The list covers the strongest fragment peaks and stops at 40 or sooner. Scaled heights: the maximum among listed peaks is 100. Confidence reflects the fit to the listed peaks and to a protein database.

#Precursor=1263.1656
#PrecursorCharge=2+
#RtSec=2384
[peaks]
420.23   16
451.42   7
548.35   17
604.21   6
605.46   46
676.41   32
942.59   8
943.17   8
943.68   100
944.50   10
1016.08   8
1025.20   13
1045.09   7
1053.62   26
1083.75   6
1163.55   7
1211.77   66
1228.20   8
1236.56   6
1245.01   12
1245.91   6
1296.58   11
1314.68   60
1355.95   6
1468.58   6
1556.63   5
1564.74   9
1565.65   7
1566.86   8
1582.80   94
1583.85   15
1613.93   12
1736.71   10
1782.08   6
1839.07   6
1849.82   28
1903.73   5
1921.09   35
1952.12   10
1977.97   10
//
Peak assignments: 420.23 is b1 | 451.42 is y1 | 548.35 is y2 | 605.46 is y3 | 676.41 is y4 | 943.68 is y7 | 944.50 is y7+i | 1016.08 is y20-18^2 | 1025.20 is y20^2 | 1053.62 is y21^2 | 1083.75 is b9 | 1211.77 is y10 | 1296.58 is b12-18 | 1314.68 is b12 | 1355.95 is y12 | 1468.58 is b14 | 1564.74 is b15-18 | 1582.80 is b15 | 1583.85 is b15+i | 1613.93 is y15 | 1736.71 is b17 | 1782.08 is y17 | 1839.07 is y18 | 1849.82 is b18 | 1921.09 is b19 | 1952.12 is y19 | 1977.97 is b20
Best match: (tmtpro)-DGPP(ox)GPAGNSGSPGNPGIAGPK(tmtpro) - probable, 85%
Modified residues: a TMTpro tag on the N-terminus, oxidation on P4 and a TMTpro tag on K22
Calculated mass: 2524.3167 Da
Bonds covered: 16 of 21
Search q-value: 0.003
Observed mass: 2524.317 Da
Residues the ladder does not order: P6-A7, G8-N9, G11-S12, P13-G14, P16-G17

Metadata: The biological material was derived from Mus musculus. Proteins were proteolysed with trypsin. Spectra were recorded on Orbitrap Fusion Lumos using CID fragmentation. Fragment tolerance: 0.5 m/z.